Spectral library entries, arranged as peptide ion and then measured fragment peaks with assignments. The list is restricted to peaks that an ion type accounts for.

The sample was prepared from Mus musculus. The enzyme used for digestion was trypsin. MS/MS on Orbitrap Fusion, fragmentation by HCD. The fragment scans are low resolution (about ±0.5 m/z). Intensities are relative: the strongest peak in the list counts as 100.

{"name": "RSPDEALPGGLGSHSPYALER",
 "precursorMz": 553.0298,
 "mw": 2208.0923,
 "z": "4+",
 "moz": [129.07, 136.14, 157.10, 175.18, 304.25, 324.20, 456.17, 480.99, 488.22, 585.24, 656.24, 657.26, 672.51, 721.12, 741.32, 748.36, 749.48, 769.32, 835.38, 972.56, 1116.60],
 "rel_int": [24.4, 12.0, 36.8, 12.9, 8.6, 17.4, 11.5, 32.4, 12.2, 30.0, 74.4, 33.2, 40.7, 100.0, 31.1, 29.4, 17.4, 27.1, 18.3, 9.5, 9.9],
 "annotation": ["a1", "Y immonium", "y1-H2O", "y1", "y2", "b3-NH3", "b4", "y14³⁺", "y4", "b5", "b6", "b6 M+1", "y13²⁺", "y14²⁺", "a7", "y6", "y6 M+1", "b7", "y7", "y8", "y10"]}
Probability: 0.99